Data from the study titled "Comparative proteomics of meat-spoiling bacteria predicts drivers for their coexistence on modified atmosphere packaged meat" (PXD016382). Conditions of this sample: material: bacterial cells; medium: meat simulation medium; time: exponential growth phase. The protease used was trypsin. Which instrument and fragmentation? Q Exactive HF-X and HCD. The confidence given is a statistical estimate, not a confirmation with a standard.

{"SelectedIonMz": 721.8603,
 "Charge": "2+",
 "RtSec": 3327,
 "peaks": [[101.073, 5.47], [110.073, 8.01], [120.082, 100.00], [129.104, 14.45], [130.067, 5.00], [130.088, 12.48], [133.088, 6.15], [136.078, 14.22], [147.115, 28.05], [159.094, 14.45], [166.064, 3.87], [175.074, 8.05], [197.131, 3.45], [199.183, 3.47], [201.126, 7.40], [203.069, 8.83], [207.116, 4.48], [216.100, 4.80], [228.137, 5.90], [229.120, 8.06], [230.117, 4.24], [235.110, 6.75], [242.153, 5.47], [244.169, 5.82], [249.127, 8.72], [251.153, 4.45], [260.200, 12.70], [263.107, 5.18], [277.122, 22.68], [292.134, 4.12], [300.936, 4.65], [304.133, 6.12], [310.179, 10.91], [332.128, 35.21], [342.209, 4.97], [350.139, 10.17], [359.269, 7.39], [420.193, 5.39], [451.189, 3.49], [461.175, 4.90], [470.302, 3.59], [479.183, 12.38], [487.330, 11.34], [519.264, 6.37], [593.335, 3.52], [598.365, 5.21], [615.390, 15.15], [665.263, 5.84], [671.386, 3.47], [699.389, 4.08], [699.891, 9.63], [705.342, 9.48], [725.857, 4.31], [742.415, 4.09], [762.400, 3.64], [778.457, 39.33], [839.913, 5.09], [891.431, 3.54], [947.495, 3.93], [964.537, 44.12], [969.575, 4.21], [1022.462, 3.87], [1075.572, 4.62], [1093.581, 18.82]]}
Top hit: DSFEWYQQVIK (99%)
Elemental formula: C68H95N15O20 | Theoretical neutral mass: 1441.6878 Da | Mass error: +12.7 ppm | Intensity explained: 75% | Backbone bonds with an ion: 9 of 10 | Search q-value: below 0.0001 | From protein: Glycoside hydrolase family 1 protein (KIJ07_00780, A0ABS7V1M9) | Location: 468-478
Peak labels:
101.073: immonium Q
120.082: immonium F
129.104: y1-H2O+
130.088: y1-NH3+
136.078: immonium Y
147.115: y1+
159.094: immonium W
175.074: a2+
203.069: b2+
207.116: internal-SF-CO
228.137: internal-QV
235.110: internal-SF
249.127: internal-FE-CO
260.200: y2+
277.122: internal-FE
292.134: internal-YQ
332.128: b3-H2O+
350.139: b3+
359.269: y3+
420.193: internal-YQQ
451.189: a4+
461.175: b4-H2O+
470.302: y4-NH3+
479.183: b4+
487.330: y4+
519.264: internal-YQQV
598.365: y5-NH3+
615.390: y5+
665.263: b5+
778.457: y6+
964.537: y7+
1075.572: y8-H2O+
1093.581: y8+